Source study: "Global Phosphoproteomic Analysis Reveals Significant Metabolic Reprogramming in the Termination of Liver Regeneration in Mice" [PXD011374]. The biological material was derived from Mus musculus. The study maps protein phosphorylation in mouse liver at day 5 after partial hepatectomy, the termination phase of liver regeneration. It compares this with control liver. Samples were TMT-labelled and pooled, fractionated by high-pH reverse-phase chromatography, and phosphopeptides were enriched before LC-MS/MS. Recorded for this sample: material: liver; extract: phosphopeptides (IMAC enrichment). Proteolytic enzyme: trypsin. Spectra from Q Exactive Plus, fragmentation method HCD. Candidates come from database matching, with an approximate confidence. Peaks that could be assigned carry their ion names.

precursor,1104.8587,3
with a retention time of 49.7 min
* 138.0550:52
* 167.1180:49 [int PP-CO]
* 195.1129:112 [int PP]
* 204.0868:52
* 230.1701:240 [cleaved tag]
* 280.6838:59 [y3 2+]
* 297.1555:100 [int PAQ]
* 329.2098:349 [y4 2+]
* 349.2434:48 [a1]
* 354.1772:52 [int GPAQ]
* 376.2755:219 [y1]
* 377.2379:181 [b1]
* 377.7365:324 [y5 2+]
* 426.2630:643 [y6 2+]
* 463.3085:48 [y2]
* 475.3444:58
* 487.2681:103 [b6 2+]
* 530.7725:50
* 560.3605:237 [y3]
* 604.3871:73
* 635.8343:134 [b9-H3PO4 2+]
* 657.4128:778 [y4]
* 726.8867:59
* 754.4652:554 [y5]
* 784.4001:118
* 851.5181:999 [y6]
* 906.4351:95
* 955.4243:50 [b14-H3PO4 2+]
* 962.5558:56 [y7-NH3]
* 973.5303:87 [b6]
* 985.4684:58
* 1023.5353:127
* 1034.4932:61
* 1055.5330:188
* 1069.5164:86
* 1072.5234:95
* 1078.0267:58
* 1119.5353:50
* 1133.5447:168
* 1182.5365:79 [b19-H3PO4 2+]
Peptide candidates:
- (+229.16)-FPVREDLS(+79.97)DVT(+79.97)DEDTGPAQPPPPSK(+229.16)	75%
- (+229.16)-FPVREDLS(+79.97)DVTDEDT(+79.97)GPAQPPPPSK(+229.16)	10%